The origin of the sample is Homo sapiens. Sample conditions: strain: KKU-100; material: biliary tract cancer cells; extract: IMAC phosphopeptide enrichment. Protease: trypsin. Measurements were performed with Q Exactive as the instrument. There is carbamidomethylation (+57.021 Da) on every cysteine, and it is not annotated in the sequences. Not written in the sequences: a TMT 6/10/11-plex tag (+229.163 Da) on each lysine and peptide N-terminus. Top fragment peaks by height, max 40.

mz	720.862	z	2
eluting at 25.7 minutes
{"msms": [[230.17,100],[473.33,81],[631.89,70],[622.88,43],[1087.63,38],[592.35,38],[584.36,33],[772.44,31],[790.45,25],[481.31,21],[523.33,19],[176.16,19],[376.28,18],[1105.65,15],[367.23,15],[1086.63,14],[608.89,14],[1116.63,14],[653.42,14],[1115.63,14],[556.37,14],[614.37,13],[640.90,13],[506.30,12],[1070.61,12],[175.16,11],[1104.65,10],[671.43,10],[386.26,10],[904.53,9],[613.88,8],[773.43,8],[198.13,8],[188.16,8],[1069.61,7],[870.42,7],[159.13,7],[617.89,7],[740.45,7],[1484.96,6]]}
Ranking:
* HRS[Phospho]PT[Phospho]PK [very high, 99%]
Mods: phosphorylation on S3 and phosphorylation on T5
Molecular formula: C51[13C]8H101N15[15N]2O20P2
Intensity explained: 39%
Bond coverage: 4 of 6
Protein's organism: Homo sapiens
Observed mass: 1439.709 Da
Assigned peaks: 230.17 is tag ion; 367.23 is b1; 376.28 is y1; 473.33 is y2; 506.30 is b2-NH3; 523.33 is b2; 556.37 is y3-H3PO4; 592.35 is b3-H3PO4; 653.42 is y4-H3PO4; 870.42 is b5-H3PO4